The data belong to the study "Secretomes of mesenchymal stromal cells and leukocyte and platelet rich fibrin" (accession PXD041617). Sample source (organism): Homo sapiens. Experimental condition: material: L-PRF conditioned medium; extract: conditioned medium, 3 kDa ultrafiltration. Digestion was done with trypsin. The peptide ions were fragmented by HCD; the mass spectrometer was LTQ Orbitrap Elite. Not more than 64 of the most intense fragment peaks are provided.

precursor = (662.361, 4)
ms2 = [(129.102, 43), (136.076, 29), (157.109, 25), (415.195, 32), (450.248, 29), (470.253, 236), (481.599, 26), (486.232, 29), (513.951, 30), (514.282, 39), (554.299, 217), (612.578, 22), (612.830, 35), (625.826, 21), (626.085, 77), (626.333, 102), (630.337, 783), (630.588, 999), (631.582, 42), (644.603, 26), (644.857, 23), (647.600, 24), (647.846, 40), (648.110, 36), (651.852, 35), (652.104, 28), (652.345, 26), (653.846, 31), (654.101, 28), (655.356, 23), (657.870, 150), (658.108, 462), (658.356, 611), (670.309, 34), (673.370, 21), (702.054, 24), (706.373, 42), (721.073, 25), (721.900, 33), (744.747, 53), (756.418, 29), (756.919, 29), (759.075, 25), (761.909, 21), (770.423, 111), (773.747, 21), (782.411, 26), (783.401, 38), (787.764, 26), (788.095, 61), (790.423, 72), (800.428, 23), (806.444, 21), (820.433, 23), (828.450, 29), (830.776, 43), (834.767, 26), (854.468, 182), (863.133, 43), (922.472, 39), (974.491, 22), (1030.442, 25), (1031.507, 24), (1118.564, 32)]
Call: REEAPSLRPAPPPISGGGYRARP(+15.99)AK
Estimated probability: 65%
Other possibilities: another sequence or form (confidence 35%)
Observed mass: 2645.415 Da
Labelled peaks:
- y1-H2O, 129.102
- imm Y, 136.076
- b3, 415.195
- b8 2+, 470.253
- y14 3+, 481.599
- b4, 486.232
- y15 3+, 513.951
- y15 3+ isotope, 514.282
- b10 2+, 554.299
- precursor-NH3 4+, 658.108
- precursor-NH3 4+ isotope, 658.356
- b6, 670.309
- y13 2+, 673.370
- y21 3+, 721.073
- y14 2+, 721.900
- y22 3+, 744.747
- b14 2+, 756.418
- b14 2+ isotope, 756.919
- y15-NH3 2+, 761.909
- y15 2+, 770.423
- b7, 783.401
- y23 3+, 787.764
- y23 3+ isotope, 788.095
- b16 2+, 828.450
- y24 3+, 830.776
- y17 2+, 854.468
- b8-NH3, 922.472
- y11-NH3, 1118.564